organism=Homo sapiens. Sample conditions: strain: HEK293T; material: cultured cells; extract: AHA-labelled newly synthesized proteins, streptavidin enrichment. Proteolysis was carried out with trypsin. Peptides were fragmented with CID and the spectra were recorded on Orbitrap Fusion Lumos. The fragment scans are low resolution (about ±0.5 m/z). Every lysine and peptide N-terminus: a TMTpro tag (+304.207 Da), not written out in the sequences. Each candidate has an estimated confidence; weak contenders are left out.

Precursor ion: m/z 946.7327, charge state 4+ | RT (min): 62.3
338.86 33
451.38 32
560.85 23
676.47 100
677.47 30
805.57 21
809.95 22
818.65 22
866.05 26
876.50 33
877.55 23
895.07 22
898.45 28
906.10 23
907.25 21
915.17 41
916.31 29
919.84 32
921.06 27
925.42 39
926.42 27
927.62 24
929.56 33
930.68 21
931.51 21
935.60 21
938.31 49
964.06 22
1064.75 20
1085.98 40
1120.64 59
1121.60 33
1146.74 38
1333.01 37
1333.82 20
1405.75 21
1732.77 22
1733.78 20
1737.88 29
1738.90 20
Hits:
* TAQQNGDTPEAQGLDITTYGESNLVAEPQK: tentative
Neutral mass: 3782.902 Da
What each peak is: 451.38 y_1 | 676.47 y_3 | 338.86 y_3++ | 805.57 y_4 | 876.50 y_5 | 1333.01 y_22++ | 1120.64 b_8 | 560.85 b_8++ | 1064.75 b_18-H2O++ | 677.47 y_3 isotope | 877.55 y_5 isotope | 1121.60 b_8 isotope